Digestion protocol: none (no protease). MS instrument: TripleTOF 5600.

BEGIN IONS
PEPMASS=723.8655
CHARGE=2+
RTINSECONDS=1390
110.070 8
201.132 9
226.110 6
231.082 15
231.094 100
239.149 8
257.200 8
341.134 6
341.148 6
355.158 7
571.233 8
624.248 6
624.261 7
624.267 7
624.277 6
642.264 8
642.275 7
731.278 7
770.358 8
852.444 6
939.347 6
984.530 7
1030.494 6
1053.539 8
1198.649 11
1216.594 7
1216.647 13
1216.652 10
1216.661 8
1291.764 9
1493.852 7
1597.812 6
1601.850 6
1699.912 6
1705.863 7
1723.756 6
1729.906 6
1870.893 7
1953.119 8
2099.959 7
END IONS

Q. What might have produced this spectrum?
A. DPQETAKLFSVPD
Match probability: 99%

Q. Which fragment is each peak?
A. y2 = 231.09; b3 = 341.15; int(PQE) = 355.16; b5 = 571.23; b6-H2O = 624.26; b6 = 642.28; b7 = 770.36; b9 = 1030.49; b11-H2O = 1198.65; b11 = 1216.65

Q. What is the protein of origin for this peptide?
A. Major vault protein (MVP, Q14764), residues 554 to 566.

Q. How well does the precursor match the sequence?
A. That is an error of +8.7 ppm, since the calculated m/z is 723.8592.

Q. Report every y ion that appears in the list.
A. y2.